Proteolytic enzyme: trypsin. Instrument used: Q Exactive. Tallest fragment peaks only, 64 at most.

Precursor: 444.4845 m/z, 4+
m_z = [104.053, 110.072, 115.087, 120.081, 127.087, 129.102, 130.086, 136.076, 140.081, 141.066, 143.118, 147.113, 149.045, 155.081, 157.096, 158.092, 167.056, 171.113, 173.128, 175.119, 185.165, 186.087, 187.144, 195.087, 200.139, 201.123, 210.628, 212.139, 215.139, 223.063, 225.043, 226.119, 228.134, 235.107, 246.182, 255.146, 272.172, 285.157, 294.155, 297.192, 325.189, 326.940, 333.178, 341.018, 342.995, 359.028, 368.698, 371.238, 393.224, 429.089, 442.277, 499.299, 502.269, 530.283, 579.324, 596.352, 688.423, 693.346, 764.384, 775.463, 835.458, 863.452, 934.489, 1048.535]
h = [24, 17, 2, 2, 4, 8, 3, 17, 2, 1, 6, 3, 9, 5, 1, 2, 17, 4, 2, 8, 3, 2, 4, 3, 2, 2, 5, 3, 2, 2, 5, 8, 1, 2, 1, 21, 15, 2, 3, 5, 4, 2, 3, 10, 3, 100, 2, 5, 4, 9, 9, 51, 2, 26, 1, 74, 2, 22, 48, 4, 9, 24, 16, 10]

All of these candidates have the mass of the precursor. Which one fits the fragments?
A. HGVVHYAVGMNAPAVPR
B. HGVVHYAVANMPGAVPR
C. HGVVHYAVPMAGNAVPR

Result: B, HGVVHYAVANMPGAVPR. Tally of matched b and y ions: 11 for A, 15 for B and 11 for C.

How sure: 0.99
Peak identities: y1 = 175.119; y2 = 272.172; y3 = 371.238; y4 = 442.277; y5 = 499.299; y6 = 596.352; b2 = 195.087; b3 = 294.155; b4 = 393.224; b5 = 530.283; b6 = 693.346; b7 = 764.384; b8 = 863.452; b9 = 934.489; b10 = 1048.535; y1-NH3 = 158.092; y2-NH3 = 255.146; y6-NH3 = 579.324; a8 = 835.458; internal-PG-CO = 127.087; internal-GV-CO = 129.102; internal-AV-CO = 143.118; internal-PG = 155.081; internal-GV = 157.096; internal-AV = 171.113; internal-AN = 186.087; internal-PGA = 226.119; internal-GAV = 228.134; internal-YA = 235.107; internal-VAN = 285.157; internal-PGAV = 325.189; M immonium = 104.053; H immonium = 110.072; Y immonium = 136.076